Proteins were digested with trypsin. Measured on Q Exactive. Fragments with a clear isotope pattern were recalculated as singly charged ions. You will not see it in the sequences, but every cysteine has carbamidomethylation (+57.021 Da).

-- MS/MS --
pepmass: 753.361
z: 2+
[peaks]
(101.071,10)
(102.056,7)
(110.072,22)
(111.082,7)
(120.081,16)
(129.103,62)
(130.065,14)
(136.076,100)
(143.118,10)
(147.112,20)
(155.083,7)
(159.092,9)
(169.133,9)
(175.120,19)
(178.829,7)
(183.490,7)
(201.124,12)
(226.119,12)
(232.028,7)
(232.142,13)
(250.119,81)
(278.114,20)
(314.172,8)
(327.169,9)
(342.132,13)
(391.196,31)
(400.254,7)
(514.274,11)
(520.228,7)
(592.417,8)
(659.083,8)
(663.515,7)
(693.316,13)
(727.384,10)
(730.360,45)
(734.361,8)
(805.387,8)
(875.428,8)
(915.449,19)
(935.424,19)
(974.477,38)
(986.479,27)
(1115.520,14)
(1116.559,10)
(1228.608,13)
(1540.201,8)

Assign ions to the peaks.
147.112: y_1
730.360: y_6
915.449: y_8
986.479: y_9
1115.520: y_10
1228.608: y_11
278.114: b_2
391.196: b_3
129.103: y_1-H2O
250.119: a_2
226.119: int QP
314.172: int LEA
342.132: int PED
101.071: immonium Q
102.056: immonium E
136.076: immonium Y

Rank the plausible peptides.
NYLEAGQPEDIEK (near certain)

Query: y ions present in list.
y1, y6, y8, y9, y10 and y11.